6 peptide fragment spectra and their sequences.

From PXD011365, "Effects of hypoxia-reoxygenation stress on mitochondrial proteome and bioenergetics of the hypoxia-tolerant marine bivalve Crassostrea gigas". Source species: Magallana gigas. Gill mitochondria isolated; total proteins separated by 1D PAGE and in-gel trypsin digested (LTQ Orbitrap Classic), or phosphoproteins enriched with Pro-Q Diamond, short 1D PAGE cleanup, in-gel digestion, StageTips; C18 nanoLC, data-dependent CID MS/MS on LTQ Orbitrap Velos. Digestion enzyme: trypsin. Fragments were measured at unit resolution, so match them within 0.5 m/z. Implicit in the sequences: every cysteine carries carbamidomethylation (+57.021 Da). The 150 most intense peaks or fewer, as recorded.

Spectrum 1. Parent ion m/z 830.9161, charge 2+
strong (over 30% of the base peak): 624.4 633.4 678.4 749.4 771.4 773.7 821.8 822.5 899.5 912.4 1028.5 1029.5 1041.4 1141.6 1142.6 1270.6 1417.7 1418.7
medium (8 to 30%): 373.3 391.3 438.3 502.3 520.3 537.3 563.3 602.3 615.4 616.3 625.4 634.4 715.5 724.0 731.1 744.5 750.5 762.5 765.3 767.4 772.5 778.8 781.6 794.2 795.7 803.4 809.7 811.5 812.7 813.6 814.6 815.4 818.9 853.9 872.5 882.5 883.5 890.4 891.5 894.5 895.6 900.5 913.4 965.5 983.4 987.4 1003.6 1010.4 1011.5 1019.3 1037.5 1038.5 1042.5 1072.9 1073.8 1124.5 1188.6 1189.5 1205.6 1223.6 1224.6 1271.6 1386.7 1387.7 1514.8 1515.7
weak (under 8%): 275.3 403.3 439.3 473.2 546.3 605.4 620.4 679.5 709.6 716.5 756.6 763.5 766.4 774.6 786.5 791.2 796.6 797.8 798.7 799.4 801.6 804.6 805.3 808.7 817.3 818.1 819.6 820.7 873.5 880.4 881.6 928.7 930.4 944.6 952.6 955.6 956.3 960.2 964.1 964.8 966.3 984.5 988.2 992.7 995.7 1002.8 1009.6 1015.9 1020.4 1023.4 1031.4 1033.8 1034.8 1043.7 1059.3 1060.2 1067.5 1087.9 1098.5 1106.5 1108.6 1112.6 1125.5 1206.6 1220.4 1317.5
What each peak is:
- y2 +QK, 275.3
- y3 +Y, 438.3
- y4 +V, 537.3
- y5 +S, 624.4
- y6 +F, 771.4
- y7 +Q, 899.5
- y8 +E, 1028.5
- y9 +I, 1141.6
- y10 +E, 1270.6
- y11 +F, 1417.7
- y12++ +K, 773.7
- b3 +DKF, 391.3
- b4 +E, 520.3
- b5 +I, 633.4
- b6 +E, 762.5
- b7 +Q, 890.4
- b8 +F, 1037.5
- b9 +S, 1124.5
- b10 +V, 1223.6
- b11 +Y, 1386.7
- b12 +Q, 1514.8
- b3-H2O, 373.3
- b4-H2O, 502.3
- b5-H2O, 615.4
- b7-H2O, 872.5
- b9-H2O, 1106.5
- b10-H2O, 1205.6
- a5, 605.4
- parent-H2O++, 821.8
- y3 iso1, 439.3
- y5 iso1, 625.4
- b5 iso1, 634.4
- b6 iso1, 763.5
- y6 iso1, 772.5
- b7 iso1, 891.5
- y7 iso1, 900.5
- y8 iso1, 1029.5
- b8 iso1, 1038.5
- b9 iso1, 1125.5
- y9 iso1, 1142.6
- b10 iso1, 1224.6
- y10 iso1, 1271.6
- b11 iso1, 1387.7
- y11 iso1, 1418.7
- b12 iso1, 1515.7
Top hit: DKFEIEQFSVYQK
Match confidence: near certain
Other candidates: none
Mods: none
Theoretical neutral mass: 1659.8144 Da
Precursor mass error: +1.9 ppm

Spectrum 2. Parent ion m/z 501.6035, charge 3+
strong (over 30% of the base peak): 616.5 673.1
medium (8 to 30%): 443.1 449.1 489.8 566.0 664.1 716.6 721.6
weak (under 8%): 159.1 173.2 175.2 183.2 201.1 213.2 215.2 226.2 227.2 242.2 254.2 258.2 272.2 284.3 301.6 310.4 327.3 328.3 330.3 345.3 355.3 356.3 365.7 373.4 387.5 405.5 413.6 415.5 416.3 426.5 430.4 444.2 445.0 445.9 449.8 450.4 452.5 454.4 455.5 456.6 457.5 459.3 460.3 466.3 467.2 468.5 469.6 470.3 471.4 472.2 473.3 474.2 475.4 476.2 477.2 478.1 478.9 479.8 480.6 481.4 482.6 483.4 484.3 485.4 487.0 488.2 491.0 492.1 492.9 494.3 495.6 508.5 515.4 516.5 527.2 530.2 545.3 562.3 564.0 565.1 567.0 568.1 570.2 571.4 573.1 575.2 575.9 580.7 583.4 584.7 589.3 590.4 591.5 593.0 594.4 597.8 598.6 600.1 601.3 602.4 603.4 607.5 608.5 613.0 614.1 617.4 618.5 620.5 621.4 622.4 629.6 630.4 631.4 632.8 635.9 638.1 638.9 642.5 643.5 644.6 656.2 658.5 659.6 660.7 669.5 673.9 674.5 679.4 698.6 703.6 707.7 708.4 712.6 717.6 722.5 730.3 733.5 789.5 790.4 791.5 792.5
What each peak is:
- y9++, 508.5
- y10++ +D, 566.0
- y11++ +T, 616.5
- y12++ +L, 673.1
- y12+++, 449.1
- y13++ +S, 716.6
- y12-H2O++, 664.1
- b3-H2O, 254.2
Top hit: ASLTDGEVAGWLKR
Match confidence: very likely
Other candidates: none
Mods: none
Theoretical neutral mass: 1501.7889 Da
Precursor mass error: -0.1 ppm

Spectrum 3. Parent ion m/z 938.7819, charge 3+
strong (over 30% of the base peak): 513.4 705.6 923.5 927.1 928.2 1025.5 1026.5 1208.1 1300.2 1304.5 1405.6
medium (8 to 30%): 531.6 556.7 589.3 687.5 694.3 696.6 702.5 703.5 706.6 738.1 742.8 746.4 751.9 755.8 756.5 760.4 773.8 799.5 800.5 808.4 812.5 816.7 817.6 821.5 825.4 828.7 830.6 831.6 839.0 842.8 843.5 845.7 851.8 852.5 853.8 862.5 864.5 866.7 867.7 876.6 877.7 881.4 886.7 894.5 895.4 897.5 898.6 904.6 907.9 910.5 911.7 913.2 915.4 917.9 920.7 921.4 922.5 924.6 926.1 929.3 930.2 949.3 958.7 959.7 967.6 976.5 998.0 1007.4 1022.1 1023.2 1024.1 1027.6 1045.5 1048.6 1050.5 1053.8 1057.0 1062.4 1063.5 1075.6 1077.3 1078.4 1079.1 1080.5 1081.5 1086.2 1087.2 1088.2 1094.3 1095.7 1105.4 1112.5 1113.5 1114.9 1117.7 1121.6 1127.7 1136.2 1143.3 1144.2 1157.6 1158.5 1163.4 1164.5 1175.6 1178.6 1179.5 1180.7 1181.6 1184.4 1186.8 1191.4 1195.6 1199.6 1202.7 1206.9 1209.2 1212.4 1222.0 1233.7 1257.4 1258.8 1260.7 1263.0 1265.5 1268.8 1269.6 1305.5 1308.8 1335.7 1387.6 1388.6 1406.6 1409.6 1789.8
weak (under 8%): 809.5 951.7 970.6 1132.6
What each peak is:
- y5, 589.3
- y9, 1025.5
- y9++, 513.4
- y10 +S, 1112.5
- y11 +S, 1199.6
- y13 +PL, 1409.6
- y13++, 705.6
- y14++ +T, 755.8
- y15++ +I, 812.5
- b8, 949.3
- b9 +L, 1062.4
- b10 +E, 1191.4
- b11 +I, 1304.5
- b12 +T, 1405.6
- b12++, 703.5
- b13++ +P, 751.9
- b14++ +L, 808.4
- b16 +SS, 1789.8
- b16++, 895.4
- b19++ +PPE, 1057.0
- b20++ +L, 1113.5
- y11-H2O, 1181.6
- y9 iso1, 1026.5
- b9 iso1, 1063.5
- b11 iso1, 1305.5
- b12 iso1, 1406.6
Top hit: QDDGEFEQLEITPLSSPPELPDVMK
Match confidence: very likely
Other candidates: none
Mods: none
Theoretical neutral mass: 2813.3317 Da
Precursor mass error: -2.8 ppm

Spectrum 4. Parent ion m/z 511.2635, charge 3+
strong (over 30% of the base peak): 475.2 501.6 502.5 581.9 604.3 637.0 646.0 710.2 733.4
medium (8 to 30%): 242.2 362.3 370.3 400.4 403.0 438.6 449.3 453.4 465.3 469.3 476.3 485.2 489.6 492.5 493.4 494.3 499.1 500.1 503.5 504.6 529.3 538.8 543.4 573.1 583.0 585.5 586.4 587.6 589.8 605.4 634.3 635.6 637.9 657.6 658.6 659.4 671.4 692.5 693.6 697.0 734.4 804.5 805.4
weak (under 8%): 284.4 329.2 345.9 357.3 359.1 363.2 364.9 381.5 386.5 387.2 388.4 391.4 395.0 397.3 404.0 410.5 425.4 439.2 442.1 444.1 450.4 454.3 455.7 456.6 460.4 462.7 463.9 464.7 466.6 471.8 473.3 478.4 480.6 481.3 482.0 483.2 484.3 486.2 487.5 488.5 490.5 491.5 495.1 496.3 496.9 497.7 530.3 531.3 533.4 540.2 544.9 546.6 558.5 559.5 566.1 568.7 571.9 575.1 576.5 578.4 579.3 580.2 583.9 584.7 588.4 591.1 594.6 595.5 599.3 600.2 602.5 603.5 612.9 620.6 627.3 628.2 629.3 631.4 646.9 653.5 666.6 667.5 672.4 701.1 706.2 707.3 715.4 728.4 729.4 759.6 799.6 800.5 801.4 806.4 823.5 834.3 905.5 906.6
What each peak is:
- y3 +SQK, 362.3
- y4 +L, 475.2
- y5 +E, 604.3
- y6 +E, 733.4
- y7 +A, 804.5
- y7++, 403.0
- y8 +T, 905.5
- y8++, 453.4
- y10++ +PC, 581.9
- y11++ +Q, 646.0
- y12++ +K, 710.2
- b2 +LK, 242.2
- b3 +Q, 370.3
- b6 +PCT, 728.4
- b7 +A, 799.6
- b7++, 400.4
- b9++ +EE, 529.3
- b12++ +LSQ, 693.6
- y11-H2O++, 637.0
- b4-H2O, 449.3
- y3 iso1, 363.2
- y4 iso1, 476.3
- y5 iso1, 605.4
- y6 iso1, 734.4
- y7 iso1, 805.4
Top hit: LKQPCTAEELSQK
Match confidence: near certain
Other candidates: none
Mods: only the fixed ones
Theoretical neutral mass: 1530.7712 Da
Precursor mass error: -1.6 ppm

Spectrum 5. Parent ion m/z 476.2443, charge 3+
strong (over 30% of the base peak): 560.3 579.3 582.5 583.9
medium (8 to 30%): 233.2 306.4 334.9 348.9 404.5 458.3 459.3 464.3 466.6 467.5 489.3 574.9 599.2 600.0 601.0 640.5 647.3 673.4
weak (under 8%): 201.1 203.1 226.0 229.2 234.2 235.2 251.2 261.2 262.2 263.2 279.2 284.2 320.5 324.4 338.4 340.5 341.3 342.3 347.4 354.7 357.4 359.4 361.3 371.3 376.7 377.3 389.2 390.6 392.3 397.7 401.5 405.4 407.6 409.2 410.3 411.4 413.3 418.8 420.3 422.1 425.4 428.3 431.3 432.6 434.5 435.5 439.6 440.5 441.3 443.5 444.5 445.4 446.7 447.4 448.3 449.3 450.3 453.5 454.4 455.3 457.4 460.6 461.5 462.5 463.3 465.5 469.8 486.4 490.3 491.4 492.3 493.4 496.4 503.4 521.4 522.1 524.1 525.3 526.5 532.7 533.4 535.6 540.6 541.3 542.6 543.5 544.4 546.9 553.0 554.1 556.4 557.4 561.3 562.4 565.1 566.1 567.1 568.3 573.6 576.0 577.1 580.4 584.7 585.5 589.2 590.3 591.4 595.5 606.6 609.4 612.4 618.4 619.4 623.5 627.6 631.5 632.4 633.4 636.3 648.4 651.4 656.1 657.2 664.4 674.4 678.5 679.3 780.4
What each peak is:
- y5, 560.3
- y6 +S, 647.3
- y10++, 583.9
- y11++ +L, 640.5
- b2 +FL, 261.2
- b5 +DKE, 633.4
- b6 +F, 780.4
- y10-H2O++, 574.9
- a2, 233.2
- y5 iso1, 561.3
- y6 iso1, 648.4
Top hit: FLDKEFSGENLK
Match confidence: near certain
Other candidates: none
Mods: none
Theoretical neutral mass: 1425.7140 Da
Precursor mass error: -2.0 ppm

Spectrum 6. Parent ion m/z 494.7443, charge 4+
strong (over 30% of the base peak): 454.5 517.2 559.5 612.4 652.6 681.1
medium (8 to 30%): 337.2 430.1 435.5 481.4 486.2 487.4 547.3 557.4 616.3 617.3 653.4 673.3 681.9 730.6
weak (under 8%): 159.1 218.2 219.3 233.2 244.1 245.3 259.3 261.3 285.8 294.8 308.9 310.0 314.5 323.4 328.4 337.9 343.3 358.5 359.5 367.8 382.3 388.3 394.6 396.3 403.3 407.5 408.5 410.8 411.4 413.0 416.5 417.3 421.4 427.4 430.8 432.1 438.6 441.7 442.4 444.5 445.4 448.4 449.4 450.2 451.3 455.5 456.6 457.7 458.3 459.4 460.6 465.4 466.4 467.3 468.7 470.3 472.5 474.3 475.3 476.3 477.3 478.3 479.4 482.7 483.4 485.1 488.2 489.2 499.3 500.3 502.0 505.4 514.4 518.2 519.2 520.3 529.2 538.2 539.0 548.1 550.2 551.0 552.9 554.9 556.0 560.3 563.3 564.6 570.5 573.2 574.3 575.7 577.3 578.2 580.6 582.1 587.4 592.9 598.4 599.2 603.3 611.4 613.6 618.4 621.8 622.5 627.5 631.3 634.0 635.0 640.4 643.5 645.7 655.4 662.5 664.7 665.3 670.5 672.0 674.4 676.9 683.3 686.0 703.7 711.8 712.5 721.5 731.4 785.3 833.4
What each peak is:
- y9++, 559.5
- y10++ +W, 652.6
- y10+++, 435.5
- y11++ +G, 681.1
- y11+++, 454.5
- y12++ +V, 730.6
- b4, 517.2
- b5 +V, 616.3
- b6 +G, 673.3
- b6++, 337.2
- b7++ +W, 430.1
- b5 iso1, 617.3
- b6 iso1, 674.4
Top hit: KCVEVGWDTLHDEFIK
Match confidence: near certain
Other candidates: none
Mods: only the fixed ones
Theoretical neutral mass: 1974.9509 Da
Precursor mass error: -1.4 ppm